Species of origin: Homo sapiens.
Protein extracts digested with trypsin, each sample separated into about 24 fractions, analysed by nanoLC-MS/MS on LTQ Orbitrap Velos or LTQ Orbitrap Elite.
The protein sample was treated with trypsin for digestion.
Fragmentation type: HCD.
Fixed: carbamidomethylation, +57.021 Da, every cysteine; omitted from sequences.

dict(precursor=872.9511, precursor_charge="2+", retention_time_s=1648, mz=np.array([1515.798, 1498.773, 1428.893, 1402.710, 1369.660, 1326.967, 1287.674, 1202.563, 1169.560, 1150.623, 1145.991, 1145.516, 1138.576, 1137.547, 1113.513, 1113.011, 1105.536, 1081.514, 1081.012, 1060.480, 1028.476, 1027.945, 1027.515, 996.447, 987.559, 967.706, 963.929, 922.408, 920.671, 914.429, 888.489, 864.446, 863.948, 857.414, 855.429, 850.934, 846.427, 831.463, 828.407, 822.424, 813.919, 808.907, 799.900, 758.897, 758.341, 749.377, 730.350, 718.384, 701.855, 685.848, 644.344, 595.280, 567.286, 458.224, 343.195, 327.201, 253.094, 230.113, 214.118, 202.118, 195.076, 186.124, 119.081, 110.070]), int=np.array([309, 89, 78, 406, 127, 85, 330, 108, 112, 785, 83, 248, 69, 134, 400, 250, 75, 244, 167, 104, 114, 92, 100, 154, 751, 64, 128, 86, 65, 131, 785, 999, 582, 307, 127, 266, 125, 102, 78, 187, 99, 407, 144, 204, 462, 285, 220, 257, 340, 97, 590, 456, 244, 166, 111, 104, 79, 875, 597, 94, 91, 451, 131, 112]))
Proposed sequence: TQIDHYVGIARDQTK (0.99)
Modified residues: none; Molecular formula: C75H121N23O25; Calculated mass: 1743.8904 Da; Cleavages seen: 12 of 14; Protein: Reticulon-3 (RTN3, O95197); Position in protein: 999-1013; Measured neutral mass: 1743.888 Da
Fragment assignments: 110.070: H immonium | 202.118: a2 | 230.113: b2 | 253.094: int(DH) | 343.195: b3 | 458.224: b4 | 567.286: a5 | 595.280: b5 | 644.344: y11(2+) | 701.855: y12(2+) | 718.384: y6 | 730.350: a6 | 749.377: b13(2+) | 758.341: b6 | 799.900: b14(2+) | 813.919: y14-NH3(2+) | 822.424: y14(2+) | 831.463: y7 | 857.414: b7 | 863.948: parent-H2O(2+) | 864.446: parent-NH3(2+) | 888.489: y8 | 914.429: b8 | 987.559: y9 | 1027.515: b9 | 1081.514: b10-NH3 | 1150.623: y10 | 1287.674: y11 | 1369.660: b12 | 1402.710: y12 | 1498.773: y13-NH3 | 1515.798: y13